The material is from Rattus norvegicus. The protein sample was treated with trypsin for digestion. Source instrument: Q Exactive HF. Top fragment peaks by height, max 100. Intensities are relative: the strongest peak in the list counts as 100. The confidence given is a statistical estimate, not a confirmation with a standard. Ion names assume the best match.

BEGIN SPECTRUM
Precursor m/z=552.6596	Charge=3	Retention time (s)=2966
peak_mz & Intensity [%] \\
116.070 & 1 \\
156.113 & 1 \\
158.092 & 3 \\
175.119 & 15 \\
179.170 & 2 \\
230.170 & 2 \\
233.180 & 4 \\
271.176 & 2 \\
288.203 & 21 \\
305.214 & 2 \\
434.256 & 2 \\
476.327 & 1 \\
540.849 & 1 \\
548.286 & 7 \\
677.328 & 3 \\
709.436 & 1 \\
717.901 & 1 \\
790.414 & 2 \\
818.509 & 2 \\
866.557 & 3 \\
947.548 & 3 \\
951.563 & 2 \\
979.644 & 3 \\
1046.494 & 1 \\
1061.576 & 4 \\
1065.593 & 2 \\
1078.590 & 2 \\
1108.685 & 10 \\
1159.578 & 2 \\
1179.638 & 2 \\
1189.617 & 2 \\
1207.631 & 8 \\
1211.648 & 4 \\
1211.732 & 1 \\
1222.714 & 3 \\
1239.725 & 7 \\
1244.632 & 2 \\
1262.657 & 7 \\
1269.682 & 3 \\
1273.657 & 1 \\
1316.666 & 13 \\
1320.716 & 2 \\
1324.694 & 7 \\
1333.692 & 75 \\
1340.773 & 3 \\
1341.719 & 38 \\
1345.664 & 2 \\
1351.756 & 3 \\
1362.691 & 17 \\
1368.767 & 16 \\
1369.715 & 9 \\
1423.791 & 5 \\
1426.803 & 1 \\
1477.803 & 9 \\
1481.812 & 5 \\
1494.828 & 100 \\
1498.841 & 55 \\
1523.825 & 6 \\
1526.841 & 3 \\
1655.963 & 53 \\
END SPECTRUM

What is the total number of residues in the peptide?
Its length is 8 residues.

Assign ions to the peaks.
175.119 (y1 +R), 288.203 (y2 +I), 548.286 (y4 +ME), 677.328 (y5 +E), 790.414 (y6 +L), 866.557 (b2 +[TMTpro]-K[TMTpro]E), 979.644 (b3 +L), 1108.685 (b4 +E), 1239.725 (b5 +M), 1368.767 (b6 +E), 158.092 (y1-NH3), 271.176 (y2-NH3), 1211.732 (a5), 1340.773 (a6), 1655.963 (parent), 305.214 (tag ion)

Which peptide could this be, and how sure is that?
[TMTpro]-K[TMTpro]ELEMEIR
Estimated confidence: near certain
Close rivals: nothing close

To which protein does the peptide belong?
IQ motif containing with AAA domain 1 (Iqca1, F1LX47), residues 436 to 443 (other genes whose proteins hold it: 1).

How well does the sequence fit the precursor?
Since the calculated m/z is 552.6597, the error works out to -0.2 ppm.

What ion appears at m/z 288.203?
The annotation at m/z 288.203 is y2, which stands for the last 2 residues (IR), charge 1+.

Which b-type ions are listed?
b2, b3, b4, b5 and b6.